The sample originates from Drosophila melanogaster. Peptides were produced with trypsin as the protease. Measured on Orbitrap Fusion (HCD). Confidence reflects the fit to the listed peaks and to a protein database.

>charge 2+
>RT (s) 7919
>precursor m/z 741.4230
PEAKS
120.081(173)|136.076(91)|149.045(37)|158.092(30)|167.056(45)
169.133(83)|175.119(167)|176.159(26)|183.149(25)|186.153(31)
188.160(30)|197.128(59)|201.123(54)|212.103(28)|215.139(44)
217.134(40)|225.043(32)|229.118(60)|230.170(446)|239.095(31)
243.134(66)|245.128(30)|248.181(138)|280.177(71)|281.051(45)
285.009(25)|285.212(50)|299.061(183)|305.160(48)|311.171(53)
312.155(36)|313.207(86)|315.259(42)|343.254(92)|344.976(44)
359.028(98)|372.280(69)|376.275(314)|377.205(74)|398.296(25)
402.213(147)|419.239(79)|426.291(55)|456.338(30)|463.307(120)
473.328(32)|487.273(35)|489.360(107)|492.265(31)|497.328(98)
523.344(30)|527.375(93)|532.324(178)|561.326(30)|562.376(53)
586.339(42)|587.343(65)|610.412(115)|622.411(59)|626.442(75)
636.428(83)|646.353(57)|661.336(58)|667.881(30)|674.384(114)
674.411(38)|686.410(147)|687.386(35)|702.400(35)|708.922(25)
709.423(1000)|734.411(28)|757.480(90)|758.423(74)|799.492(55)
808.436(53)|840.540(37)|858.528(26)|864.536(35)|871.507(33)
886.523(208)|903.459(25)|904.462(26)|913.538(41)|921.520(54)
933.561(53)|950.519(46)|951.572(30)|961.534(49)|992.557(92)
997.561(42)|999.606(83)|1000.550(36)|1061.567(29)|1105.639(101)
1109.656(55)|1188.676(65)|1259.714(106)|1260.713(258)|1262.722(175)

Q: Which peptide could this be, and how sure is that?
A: (tmt)-M(ox)LALFELPFR (0.99)

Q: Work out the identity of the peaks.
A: 709.423 precursor-CH4SO 2+ | 230.170 intact tag | 886.523 b6-CH4SO | 532.324 y4 | 120.081 Imm-F | 175.119 y1 | 402.213 y3-NH3 | 610.412 b4-CH4SO | 1105.639 y9 | 497.328 b3-CH4SO | 992.557 y8 | 757.480 b5-CH4SO | 999.606 b7-CH4SO | 419.239 y3 | 377.205 b1 | 426.291 b2-CH4SO | 921.520 y7 | 808.436 y6 | 305.160 y2-NH3 | 950.519 b6 | 674.411 b4 | 561.326 b3 | 158.092 y1-NH3

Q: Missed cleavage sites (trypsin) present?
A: None were missed.

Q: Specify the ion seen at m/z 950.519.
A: That's b6 at m/z 950.519, in other words the first 6 residues (MLALFE), charge 1+.

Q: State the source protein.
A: Adipocyte plasma membrane-associated protein Hemomucin (Hmu, Q9VB46), residues 317 to 326.